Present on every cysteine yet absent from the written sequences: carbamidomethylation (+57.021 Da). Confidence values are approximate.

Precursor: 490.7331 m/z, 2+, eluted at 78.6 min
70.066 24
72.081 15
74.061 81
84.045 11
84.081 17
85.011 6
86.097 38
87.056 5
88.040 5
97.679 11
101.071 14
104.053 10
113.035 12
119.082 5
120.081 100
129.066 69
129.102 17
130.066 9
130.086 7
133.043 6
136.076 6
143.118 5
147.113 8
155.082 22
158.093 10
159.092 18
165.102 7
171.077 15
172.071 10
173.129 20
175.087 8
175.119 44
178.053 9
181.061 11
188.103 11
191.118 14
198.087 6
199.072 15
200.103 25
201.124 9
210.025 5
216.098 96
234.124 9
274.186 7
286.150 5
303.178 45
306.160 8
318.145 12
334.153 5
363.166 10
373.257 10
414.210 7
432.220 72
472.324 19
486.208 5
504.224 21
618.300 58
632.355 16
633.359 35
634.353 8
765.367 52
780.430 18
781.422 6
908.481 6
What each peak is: 175.119 is y1, 303.178 is y3, 432.220 is y4, 618.300 is y5, 765.367 is y6, 216.098 is b2, 363.166 is b3, 158.093 is y1-NH3, 286.150 is y3-NH3, 414.210 is y4-H2O, 198.087 is b2-H2O, 199.072 is b2-NH3, 74.061 is a1, 188.103 is a2, 306.160 is internal FW-CO, 334.153 is internal FW, 84.045 is imm. E-H2O, 87.056 is imm. N, 120.081 is imm. F, 159.092 is imm. W
Matches:
  TNFWEGAR | near certain, 99%
Theoretical neutral mass: 979.4512 Da; Precursor mass error: +0.5 ppm; Intensity explained: 52%; From protein: ATP synthase F1 subunit gamma protein (LtaPh_2121000, A0A640KHE2); Measured neutral mass: 979.452 Da; Order not fixed by the main ion series: T1-N2, G6-A7
Likely interfering peptide: AGAFCVVVR, charge 2, m/z 489.76; its peaks: 129.066 is b2, 200.103 is b3, 274.186 is y2, 373.257 is y3, 472.324 is y4, 632.355 is y5

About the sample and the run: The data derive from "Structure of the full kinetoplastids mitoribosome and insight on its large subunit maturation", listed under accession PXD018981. Organisms in this study: Leishmania tarentolae and Trypanosoma cruzi cruzi. Protease for the digest: trypsin. The measurements used Q Exactive as the mass spectrometer and HCD for fragmentation.